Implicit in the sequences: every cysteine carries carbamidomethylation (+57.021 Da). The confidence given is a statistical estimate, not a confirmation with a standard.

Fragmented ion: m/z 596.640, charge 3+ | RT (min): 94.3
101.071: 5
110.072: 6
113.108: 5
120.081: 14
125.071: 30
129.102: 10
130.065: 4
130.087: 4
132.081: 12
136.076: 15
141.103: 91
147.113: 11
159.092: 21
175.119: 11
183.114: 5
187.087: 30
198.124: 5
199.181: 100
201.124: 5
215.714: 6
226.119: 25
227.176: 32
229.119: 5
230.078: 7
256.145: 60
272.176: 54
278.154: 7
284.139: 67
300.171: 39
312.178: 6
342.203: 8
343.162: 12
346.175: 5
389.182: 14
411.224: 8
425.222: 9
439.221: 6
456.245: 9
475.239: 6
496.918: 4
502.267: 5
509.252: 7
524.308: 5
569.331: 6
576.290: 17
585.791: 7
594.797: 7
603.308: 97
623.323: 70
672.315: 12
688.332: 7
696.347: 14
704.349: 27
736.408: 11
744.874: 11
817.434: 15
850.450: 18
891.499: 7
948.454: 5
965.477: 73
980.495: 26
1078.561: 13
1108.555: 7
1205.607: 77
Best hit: LWPWPQYIQTYHR
Est. probability: 99%
Modified residues: none | Calculated monoisotopic mass: 1786.8944 Da | Share of listed intensity explained: 38% | Protein: Beta-hexosaminidase subunit alpha (Hexa, P29416) | Protein positions: 23-35
Fragment matches: 175.119 y1, 312.178 y2, 475.239 y3, 576.290 y4, 704.349 y5, 817.434 y6, 980.495 y7, 1108.555 y8, 1205.607 y9, 603.308 y9²⁺, 696.347 y10²⁺, 744.874 y11²⁺, 496.918 y11³⁺, 300.171 b2, 594.797 y9-NH3²⁺, 272.176 a2, 389.182 int. PQY, 502.267 int. PQYI, 509.252 int. PWPQ, 672.315 int. PWPQY, 101.071 immonium Q, 110.072 immonium H, 136.076 immonium Y, 159.092 immonium W

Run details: Species sampled: Mus musculus. Sample details: genotype: wild type; health: healthy. Peptides were generated by digestion with trypsin. Which instrument and fragmentation? Q Exactive HF-X and HCD.